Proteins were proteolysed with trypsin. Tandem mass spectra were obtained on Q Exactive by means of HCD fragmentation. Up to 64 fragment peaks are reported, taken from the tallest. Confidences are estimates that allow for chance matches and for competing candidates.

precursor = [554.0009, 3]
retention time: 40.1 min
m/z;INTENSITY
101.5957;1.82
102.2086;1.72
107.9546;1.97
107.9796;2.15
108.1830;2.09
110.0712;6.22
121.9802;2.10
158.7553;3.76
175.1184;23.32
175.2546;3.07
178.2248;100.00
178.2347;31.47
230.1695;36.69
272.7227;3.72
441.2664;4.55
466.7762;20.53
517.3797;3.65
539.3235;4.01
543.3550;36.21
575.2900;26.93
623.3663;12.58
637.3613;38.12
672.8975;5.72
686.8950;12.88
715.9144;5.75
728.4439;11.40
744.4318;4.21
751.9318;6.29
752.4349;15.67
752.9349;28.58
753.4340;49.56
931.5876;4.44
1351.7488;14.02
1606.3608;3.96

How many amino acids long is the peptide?
It has 10 residues.

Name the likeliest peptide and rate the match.
[TMT6plex]-ETDK[TMT6plex]PPFVIR
How sure: 0.95
Competing matches: none found

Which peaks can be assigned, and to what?
mz,ion
175.1184,y1
230.1695,intact tag
466.7762,b4²⁺
543.3550,y7²⁺
575.2900,b3
637.3613,b7²⁺
686.8950,b8²⁺
728.4439,y6

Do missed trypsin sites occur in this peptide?
Missed cleavages: none.

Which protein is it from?
Spermatogenesis-associated protein 6 (Spata6, Q99MU5), residues 250 to 259 (other genes whose proteins hold it: 1).